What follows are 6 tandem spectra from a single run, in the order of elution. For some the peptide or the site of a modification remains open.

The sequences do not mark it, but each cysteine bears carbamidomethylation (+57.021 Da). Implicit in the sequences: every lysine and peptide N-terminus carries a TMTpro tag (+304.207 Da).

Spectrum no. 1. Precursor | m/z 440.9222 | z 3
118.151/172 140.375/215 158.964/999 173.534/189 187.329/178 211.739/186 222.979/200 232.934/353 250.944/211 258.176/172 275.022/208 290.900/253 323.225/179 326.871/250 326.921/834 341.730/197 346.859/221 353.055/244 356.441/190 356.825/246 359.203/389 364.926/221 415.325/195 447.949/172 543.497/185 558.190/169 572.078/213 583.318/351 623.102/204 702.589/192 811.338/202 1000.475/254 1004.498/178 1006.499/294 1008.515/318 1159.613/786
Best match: no peptide assigned

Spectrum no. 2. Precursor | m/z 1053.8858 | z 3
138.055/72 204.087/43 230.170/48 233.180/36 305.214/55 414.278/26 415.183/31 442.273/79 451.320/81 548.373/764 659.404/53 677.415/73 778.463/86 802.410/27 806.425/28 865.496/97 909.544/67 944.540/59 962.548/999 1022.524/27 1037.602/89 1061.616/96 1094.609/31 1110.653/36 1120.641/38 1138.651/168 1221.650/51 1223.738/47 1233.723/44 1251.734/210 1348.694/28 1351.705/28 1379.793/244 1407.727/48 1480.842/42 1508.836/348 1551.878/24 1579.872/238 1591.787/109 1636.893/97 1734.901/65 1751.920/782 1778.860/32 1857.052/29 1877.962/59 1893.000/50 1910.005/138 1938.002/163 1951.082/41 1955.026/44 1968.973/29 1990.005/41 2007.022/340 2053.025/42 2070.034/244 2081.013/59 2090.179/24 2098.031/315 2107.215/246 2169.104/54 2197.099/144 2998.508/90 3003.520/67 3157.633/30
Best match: unidentified

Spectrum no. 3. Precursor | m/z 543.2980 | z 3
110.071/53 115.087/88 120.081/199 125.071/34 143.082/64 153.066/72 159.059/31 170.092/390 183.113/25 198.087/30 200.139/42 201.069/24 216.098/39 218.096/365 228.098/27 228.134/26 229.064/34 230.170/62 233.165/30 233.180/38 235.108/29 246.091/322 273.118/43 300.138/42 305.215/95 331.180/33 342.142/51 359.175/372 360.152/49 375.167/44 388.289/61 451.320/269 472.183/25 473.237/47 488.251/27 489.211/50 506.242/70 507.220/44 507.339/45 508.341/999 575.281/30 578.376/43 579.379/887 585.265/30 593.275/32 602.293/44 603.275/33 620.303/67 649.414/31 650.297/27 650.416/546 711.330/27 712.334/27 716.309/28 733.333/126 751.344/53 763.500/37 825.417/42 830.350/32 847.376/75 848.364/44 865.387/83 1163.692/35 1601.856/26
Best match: no peptide assigned

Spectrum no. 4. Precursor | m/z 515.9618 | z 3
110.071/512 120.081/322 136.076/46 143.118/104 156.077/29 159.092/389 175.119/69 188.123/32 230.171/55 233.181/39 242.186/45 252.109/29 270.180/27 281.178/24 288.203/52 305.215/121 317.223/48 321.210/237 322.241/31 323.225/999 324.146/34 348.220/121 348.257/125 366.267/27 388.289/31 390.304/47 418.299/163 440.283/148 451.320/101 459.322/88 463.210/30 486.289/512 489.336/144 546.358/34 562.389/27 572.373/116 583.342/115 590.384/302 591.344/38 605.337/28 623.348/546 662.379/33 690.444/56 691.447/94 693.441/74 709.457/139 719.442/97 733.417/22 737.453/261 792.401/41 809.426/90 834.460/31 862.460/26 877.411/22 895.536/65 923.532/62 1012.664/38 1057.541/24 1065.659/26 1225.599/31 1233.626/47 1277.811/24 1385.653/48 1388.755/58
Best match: no reliable match

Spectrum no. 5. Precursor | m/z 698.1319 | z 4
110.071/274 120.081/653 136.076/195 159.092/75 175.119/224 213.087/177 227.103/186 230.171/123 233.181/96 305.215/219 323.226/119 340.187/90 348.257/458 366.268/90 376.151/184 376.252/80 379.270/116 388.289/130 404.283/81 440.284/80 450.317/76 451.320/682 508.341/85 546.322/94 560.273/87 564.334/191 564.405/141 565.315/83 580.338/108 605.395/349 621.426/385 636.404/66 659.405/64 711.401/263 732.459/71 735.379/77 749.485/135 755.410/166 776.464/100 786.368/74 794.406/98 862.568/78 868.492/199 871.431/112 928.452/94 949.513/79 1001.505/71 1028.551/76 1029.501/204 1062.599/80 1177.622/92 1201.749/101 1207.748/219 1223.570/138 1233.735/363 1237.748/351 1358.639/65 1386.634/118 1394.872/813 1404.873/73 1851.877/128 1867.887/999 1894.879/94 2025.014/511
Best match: ASTFCGTPDYIAPEILQGLK - firm, 99%
Calculated monoisotopic mass: 2788.4966 Da | Intensity explained: 40% | Bond coverage: 12 of 19 | Source protein: Protein kinase C delta type (Prkcd, P09215)
Marked peaks: 120.081 -> imm F | 136.076 -> imm Y | 305.215 -> intact tag | 340.187 -> PEI internal | 348.257 -> a1 | 376.151 -> PDY internal | 376.252 -> b1 | 451.320 -> y1 | 546.322 -> b3-H2O | 560.273 -> PDYIA internal | 564.334 -> b3 | 564.405 -> y2 | 621.426 -> y3 | 711.401 -> b4 | 732.459 -> y4-NH3 | 749.485 -> y4 | 862.568 -> y5 | 871.431 -> b5 | 928.452 -> b6 | 1001.505 -> a7 | 1029.501 -> b7 | 1201.749 -> y8 | 1223.570 -> b9-H2O | 1386.634 -> b10-H2O

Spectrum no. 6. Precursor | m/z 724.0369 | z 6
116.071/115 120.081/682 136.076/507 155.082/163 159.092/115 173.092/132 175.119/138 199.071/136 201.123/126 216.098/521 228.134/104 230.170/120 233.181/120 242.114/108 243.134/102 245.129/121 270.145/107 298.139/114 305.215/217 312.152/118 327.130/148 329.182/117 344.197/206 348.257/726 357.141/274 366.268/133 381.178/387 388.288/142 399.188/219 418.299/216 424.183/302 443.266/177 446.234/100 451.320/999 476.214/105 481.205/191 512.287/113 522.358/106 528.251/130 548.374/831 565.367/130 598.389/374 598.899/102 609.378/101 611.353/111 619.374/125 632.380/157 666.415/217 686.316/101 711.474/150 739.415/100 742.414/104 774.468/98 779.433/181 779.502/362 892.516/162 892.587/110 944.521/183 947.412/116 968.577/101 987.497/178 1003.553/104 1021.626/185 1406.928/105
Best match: LFTLIEVECLGACVNAPMVQINDDYYEDLTPK - good, 90%
Calculated monoisotopic mass: 4338.1759 Da | Intensity explained: 34% | Bond coverage: 8 of 31 | Source protein: NADH dehydrogenase [ubiquinone] flavoprotein 2, mitochondrial (Ndufv2, P19234)
Marked peaks: 120.081 -> imm F | 136.076 -> imm Y | 305.215 -> intact tag | 418.299 -> b1 | 451.320 -> y1 | 548.374 -> y2 | 565.367 -> b2 | 666.415 -> b3 | 779.502 -> b4 | 892.587 -> b5 | 1021.626 -> b6

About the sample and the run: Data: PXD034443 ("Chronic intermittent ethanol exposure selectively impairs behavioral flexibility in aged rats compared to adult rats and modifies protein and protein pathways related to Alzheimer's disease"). The specimen is from Rattus norvegicus. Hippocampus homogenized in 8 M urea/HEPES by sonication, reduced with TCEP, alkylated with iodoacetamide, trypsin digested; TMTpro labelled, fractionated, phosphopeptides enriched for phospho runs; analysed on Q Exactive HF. Sample conditions: material: hippocampus; time: aged (70 weeks old at start); tmt mix: ethanol gavage and water gavage rats; fraction: 7. The protease used was trypsin. Recorded on Q Exactive HF.